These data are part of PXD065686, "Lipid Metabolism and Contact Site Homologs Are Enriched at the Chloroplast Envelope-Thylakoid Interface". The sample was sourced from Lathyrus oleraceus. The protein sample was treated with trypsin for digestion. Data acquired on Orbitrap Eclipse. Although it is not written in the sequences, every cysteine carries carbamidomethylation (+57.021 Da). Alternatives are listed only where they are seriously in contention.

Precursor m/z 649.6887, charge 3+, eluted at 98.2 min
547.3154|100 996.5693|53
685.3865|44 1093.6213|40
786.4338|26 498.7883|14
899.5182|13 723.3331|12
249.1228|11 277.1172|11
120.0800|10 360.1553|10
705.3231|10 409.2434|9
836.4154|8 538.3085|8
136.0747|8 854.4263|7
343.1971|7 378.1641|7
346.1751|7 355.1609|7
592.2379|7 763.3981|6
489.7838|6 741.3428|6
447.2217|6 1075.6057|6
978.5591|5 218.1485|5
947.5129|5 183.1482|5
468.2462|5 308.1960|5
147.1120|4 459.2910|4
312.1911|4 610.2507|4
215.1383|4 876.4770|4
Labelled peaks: 147.11 -> y(1) +K; 218.15 -> y(2) +A; 459.29 -> y(4) +QL; 685.39 -> y(6) +PE; 343.20 -> y(6) 2+; 786.43 -> y(7) +T; 899.52 -> y(8) +L; 996.57 -> y(9) +P; 498.79 -> y(9) 2+; 1093.62 -> y(10) +P; 547.32 -> y(10) 2+; 277.12 -> b(2) +FE; 378.16 -> b(3) +T; 741.34 -> b(6) +LSY; 854.43 -> b(7) +L; 978.56 -> y(9)-H2O; 489.78 -> y(9)-H2O 2+; 1075.61 -> y(10)-H2O; 538.31 -> y(10)-H2O 2+; 360.16 -> b(3)-H2O; 723.33 -> b(6)-H2O; 836.42 -> b(7)-H2O; 249.12 -> a(2); 215.14 -> int(TL); 308.20 -> int(LPP); 312.19 -> int(PLT); 355.16 -> int(PEQ); 409.24 -> int(PPLT); 468.25 -> int(PEQL); 120.08 -> immonium F; 136.07 -> immonium Y
Interpretation: FETLSYLPPLTPEQLAK
Certainty: 0.99
Monoisotopic mass: 1946.0401 Da | Share of listed intensity explained: 90% | Source protein: Ribulose bisphosphate carboxylase small subunit, chloroplastic (RBCS, A0A9D5BGR9) | Protein positions: 69-85 | Neutral mass: 1946.044 Da | Order not shown by the fragments: F1-E2, L4-Y6, P12-E13, Q14-L15